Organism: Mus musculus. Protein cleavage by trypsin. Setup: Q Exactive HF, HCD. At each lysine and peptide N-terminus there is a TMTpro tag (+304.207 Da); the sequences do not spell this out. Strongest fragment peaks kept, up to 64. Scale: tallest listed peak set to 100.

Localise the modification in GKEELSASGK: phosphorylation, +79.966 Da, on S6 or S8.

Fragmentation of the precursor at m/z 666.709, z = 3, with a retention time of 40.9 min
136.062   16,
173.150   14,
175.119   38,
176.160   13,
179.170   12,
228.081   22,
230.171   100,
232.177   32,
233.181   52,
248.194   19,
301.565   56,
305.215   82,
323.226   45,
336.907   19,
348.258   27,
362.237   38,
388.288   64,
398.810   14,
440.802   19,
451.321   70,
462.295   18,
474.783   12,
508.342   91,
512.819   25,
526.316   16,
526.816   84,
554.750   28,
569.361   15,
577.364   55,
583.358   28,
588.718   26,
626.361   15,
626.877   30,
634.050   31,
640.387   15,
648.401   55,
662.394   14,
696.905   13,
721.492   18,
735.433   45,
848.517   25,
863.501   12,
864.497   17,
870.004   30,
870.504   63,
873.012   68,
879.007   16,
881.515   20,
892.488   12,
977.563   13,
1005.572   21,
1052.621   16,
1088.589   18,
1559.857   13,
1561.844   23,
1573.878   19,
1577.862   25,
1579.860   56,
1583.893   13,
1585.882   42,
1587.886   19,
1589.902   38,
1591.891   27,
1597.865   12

The residue carrying it is S8: GKEELSAS(ph)GK. b6^2+ at 626.877 and b7^2+ at 662.394: consistent with S8, not with S6.

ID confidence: secure, 99%
Labelled peaks: whole tag (305.215), b1 (362.237), y1 (451.321), b3^2+ (462.295), y2 (508.342), b4^2+ (526.816), y3-H3PO4 (577.364), b5^2+ (583.358), b6^2+ (626.877), precursor-H3PO4^3+ (634.050), y4-H3PO4 (648.401), b7^2+ (662.394), b8-H3PO4^2+ (696.905), y5-H3PO4 (735.433), y6-H3PO4 (848.517), y7-H3PO4 (977.563), b4 (1052.621)